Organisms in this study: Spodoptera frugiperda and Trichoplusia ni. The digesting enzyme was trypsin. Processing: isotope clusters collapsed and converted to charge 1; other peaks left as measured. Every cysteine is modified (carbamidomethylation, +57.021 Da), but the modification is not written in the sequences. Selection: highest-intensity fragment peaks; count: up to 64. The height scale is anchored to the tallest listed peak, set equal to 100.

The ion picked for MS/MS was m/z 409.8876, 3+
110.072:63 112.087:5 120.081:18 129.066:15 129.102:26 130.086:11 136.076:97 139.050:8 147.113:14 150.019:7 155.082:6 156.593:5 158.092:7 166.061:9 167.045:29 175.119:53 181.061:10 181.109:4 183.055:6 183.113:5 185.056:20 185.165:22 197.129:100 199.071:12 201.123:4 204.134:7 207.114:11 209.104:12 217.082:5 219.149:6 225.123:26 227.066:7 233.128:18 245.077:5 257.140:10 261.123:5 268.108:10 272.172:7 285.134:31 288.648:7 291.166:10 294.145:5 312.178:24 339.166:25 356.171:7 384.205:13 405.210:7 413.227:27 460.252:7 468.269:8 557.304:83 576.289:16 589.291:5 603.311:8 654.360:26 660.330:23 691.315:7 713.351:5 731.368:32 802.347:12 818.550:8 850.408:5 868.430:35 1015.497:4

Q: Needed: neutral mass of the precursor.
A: In daltons, 1226.641, from (m/z − 1.00728) × 3.

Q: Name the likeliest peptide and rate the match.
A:
- IVFHAGPTNSGK	high

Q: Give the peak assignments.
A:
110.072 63 H immonium
112.087 5 ?
120.081 18 F immonium
129.066 15 ?
129.102 26 y1-H2O
130.086 11 y1-NH3
136.076 97 ?
139.050 8 ?
147.113 14 y1
150.019 7 ?
155.082 6 ?
156.593 5 ?
158.092 7 ?
166.061 9 ?
167.045 29 ?
175.119 53 ?
181.061 10 ?
181.109 4 ?
183.055 6 ?
183.113 5 ?
185.056 20 ?
185.165 22 a2
197.129 100 ?
199.071 12 ?
201.123 4 ?
204.134 7 y2
207.114 11 ?
209.104 12 ?
217.082 5 ?
219.149 6 ?
225.123 26 ?
227.066 7 ?
233.128 18 ?
245.077 5 ?
257.140 10 ?
261.123 5 ?
268.108 10 ?
272.172 7 ?
285.134 31 ?
288.648 7 ?
291.166 10 y3
294.145 5 ?
312.178 24 ?
339.166 25 ?
356.171 7 internal FHA
384.205 13 internal VFH
405.210 7 y4
413.227 27 ?
460.252 7 ?
468.269 8 ?
557.304 83 ?
576.289 16 ?
589.291 5 ?
603.311 8 y6
654.360 26 ?
660.330 23 y7
691.315 7 ?
713.351 5 y8-H2O
731.368 32 y8
802.347 12 ?
818.550 8 ?
850.408 5 y9-H2O
868.430 35 y9
1015.497 4 y10

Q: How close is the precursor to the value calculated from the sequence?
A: Calc. m/z 409.8875, error +0.2 ppm.

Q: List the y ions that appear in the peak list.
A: y1, y2, y3, y4, y6, y7, y8, y9 and y10.